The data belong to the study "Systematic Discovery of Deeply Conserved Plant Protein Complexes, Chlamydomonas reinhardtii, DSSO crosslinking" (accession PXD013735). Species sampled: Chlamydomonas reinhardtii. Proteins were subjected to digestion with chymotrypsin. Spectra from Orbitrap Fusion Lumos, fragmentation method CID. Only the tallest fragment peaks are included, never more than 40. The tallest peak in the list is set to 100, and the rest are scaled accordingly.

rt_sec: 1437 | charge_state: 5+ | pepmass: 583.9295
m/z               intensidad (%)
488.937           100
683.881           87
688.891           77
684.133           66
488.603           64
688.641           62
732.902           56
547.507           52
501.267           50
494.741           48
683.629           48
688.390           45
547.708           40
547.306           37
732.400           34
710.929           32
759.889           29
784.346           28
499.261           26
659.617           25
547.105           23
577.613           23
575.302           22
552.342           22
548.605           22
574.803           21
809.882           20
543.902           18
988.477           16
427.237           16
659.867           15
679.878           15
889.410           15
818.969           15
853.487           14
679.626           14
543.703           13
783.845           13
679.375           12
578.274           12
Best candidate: no confident match